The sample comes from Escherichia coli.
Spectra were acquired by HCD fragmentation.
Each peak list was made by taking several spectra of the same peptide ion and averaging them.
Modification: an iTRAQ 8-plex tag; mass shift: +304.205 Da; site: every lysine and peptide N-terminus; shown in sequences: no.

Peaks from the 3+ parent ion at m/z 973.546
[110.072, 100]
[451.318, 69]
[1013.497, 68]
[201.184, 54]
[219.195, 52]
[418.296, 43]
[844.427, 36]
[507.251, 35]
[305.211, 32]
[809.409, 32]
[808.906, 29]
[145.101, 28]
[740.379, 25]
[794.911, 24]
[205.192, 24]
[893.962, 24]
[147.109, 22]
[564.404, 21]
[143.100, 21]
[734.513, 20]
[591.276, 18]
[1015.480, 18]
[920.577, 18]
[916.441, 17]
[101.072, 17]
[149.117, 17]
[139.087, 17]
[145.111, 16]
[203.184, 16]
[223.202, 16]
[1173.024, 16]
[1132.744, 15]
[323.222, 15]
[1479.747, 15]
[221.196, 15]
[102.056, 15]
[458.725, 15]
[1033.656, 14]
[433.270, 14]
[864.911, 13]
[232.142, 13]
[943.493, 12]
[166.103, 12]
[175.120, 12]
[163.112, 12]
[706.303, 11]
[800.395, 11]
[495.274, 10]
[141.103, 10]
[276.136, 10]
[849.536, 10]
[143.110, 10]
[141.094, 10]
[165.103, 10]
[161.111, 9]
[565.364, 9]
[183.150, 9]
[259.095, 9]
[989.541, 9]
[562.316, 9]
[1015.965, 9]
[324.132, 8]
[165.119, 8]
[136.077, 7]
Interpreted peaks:
mz,ion
102.056,Imm-E
110.072,Imm-H
305.211,intact tag
324.132,internal GHE
418.296,b1
451.318,y1
495.274,b6 2+
564.404,y2
565.364,b2
734.513,y4
740.379,b10 2+
808.906,b11 2+
809.409,b11 2+ isotope
844.427,b12 2+
849.536,y5
893.962,b13 2+
920.577,y6
943.493,b14 2+
989.541,b6
1033.656,y7
1132.744,y8
1479.747,b10
Proposed sequence: IFTGHEFLDDHAVVIADGLIK (99%)
Modified residues: only the fixed ones
Calculated monoisotopic mass: 2917.6163 Da
Share of listed intensity explained: 43%